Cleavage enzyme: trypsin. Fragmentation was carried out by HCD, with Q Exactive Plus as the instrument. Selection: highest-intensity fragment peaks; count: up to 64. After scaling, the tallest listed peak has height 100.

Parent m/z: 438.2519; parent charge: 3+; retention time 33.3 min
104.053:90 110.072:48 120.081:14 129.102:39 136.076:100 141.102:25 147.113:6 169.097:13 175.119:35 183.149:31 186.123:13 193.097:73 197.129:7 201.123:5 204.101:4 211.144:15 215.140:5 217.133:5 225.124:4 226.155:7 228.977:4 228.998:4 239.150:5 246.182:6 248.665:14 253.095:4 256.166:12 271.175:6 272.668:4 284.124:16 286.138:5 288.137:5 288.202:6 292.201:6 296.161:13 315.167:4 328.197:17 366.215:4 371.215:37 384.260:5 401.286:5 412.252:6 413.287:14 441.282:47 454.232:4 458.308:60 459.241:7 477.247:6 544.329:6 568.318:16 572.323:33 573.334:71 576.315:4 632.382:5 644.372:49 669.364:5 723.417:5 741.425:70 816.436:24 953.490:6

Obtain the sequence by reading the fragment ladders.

Given a precursor m/z of 438.2519 and a charge of 3+, the neutral mass equals 1311.734 Da.

Start at 19.018 (water plus a proton) and follow the y series from the C-terminus:
y1 175.119: +156.101 = R
y2 288.202: +113.083 = L/I
y3 401.286: +113.084 = L/I
y4 458.308: +57.022 = G
y5 573.334: +115.026 = D
y6 644.372: +71.038 = A
y7 741.425: +97.053 = P
Final y -> MH+: 571.32 = a stretch that the mass alone does not identify

Stepping through the b ions from the N-terminus, beginning from a proton (1.007):
b2 186.123: +185.116 = a mass that would fit G + K
b4 328.197: +142.074 = tentatively A + A
b5 441.282: +113.085 = L/I
b6 572.323: +131.041 = M

So far the sequence reads <gap 185.116><gap 142.074>LMPADGLLR, with masses in place of the unread parts. Leu and Ile weigh the same, so both are written L.

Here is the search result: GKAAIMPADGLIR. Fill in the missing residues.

The gap of 185.116 is GK, calculated 185.116.
The gap of 142.074 is AA, calculated 142.074.
Its calculated mass is 1311.733 Da, and the precursor gives 1311.734.

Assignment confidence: almost certain
Ion assignments: 104.053 is immonium M; 120.081 is b3-H2O^2; 169.097 is b2-NH3; 175.119 is y1; 186.123 is b2; 239.150 is b3-H2O; 256.166 is internal-AAI; 271.175 is y2-NH3; 284.124 is internal-PAD; 286.138 is internal-DGL; 288.202 is y2; 328.197 is b4; 371.215 is y7^2; 384.260 is y3-NH3; 401.286 is y3; 413.287 is a5; 441.282 is b5; 454.232 is internal-PADGL; 458.308 is y4; 544.329 is a6; 572.323 is b6; 573.334 is y5; 644.372 is y6; 723.417 is y7-H2O; 741.425 is y7